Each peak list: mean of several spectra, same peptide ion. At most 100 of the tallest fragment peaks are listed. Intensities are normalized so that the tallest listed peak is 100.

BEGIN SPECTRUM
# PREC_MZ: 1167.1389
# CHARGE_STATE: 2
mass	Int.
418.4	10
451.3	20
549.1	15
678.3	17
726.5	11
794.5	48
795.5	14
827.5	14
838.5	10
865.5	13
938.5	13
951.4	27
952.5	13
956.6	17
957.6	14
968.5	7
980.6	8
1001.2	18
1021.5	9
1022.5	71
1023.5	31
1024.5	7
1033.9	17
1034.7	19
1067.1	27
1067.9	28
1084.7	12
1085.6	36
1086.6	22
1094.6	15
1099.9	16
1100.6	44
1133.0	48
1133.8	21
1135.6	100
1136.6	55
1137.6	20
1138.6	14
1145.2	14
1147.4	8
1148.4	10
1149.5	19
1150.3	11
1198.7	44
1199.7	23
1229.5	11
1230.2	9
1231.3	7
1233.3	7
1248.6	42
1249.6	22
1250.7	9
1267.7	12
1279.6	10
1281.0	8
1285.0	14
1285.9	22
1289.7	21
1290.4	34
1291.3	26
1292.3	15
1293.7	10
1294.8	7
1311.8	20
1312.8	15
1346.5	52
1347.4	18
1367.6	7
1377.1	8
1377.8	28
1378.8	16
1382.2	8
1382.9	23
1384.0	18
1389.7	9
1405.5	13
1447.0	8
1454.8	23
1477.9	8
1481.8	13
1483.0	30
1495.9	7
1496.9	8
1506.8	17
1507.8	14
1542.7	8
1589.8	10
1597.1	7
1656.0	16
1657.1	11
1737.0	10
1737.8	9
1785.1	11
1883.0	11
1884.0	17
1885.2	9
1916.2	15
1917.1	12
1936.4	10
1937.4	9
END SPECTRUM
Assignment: (itraq8)-LMEC(cam)LAILEETFQK(itraq8)
ID confidence: 0.99
Formula: C90[13C]14H173N23[15N]2O30S2 | Source protein: Glutathione S-transferase U13 (GSTU13, Q9FUS6) | Protein's organism: Arabidopsis thaliana | Stretches of unproven order: F12-Q13
What each peak is: [(418.4, "b1"), (451.3, "y1"), (549.1, "b2"), (678.3, "b3"), (726.5, "y3"), (827.5, "y4"), (838.5, "b4"), (938.5, "y5-H2O"), (951.4, "b5"), (952.5, "b5 isotope"), (956.6, "y5"), (1022.5, "b6"), (1023.5, "b6 isotope"), (1085.6, "y6"), (1086.6, "y6 isotope"), (1135.6, "b7"), (1136.6, "b7 isotope"), (1198.7, "y7"), (1199.7, "y7 isotope"), (1248.6, "b8"), (1249.6, "b8 isotope"), (1311.8, "y8"), (1312.8, "y8 isotope"), (1377.8, "b9"), (1378.8, "b9 isotope"), (1382.9, "y9"), (1384.0, "y9 isotope"), (1477.9, "y10-H2O"), (1495.9, "y10"), (1496.9, "y10 isotope"), (1506.8, "b10"), (1507.8, "b10 isotope"), (1589.8, "b11-H2O"), (1656.0, "y11"), (1657.1, "y11 isotope"), (1737.0, "b12-H2O"), (1737.8, "b12-H2O isotope"), (1785.1, "y12"), (1883.0, "b13"), (1916.2, "y13"), (1917.1, "y13 isotope")]

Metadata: The sample was obtained from Arabidopsis thaliana. The data were collected using CID fragmentation. MS2 resolution: low (0.5 m/z tolerance).